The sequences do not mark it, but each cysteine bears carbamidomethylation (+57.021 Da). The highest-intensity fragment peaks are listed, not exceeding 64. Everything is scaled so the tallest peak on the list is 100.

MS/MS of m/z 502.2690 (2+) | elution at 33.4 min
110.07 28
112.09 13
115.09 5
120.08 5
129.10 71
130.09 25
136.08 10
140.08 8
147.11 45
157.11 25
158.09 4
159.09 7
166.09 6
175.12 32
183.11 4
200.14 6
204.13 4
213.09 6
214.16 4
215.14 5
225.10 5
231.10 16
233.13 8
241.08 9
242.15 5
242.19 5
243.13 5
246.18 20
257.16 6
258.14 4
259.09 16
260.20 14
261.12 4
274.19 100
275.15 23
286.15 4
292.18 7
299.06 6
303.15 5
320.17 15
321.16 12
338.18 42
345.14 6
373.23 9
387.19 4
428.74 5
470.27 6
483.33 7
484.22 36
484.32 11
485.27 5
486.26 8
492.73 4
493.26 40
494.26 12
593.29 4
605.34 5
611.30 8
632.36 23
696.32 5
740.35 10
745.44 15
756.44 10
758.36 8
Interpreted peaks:
- y1 +K, 147.11
- y2 +V, 246.18
- y5 +KEE, 632.36
- y6 +I, 745.44
- y6++, 373.23
- b2 +EE, 259.09
- b6, 758.36
- y1-H2O, 129.10
- y1-NH3, 130.09
- y4-H2O, 486.26
- y7-H2O++, 428.74
- b2-H2O, 241.08
- b5-H2O, 611.30
- b6-H2O, 740.35
- a2, 231.10
- parent-H2O++, 493.26
- internal KEE, 387.19
Suggested sequence: EEIKEEVK
Certainty: strong, 95%
Modified residues: none
Formula: C43H74N10O17
Explained intensity: 37%
Cleavages seen: 4 of 7
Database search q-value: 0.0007
Stretches of unproven order: K4-E6

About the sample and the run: Protein cleavage by trypsin. Mass spectrometer Orbitrap Exploris 480, fragmentation HCD.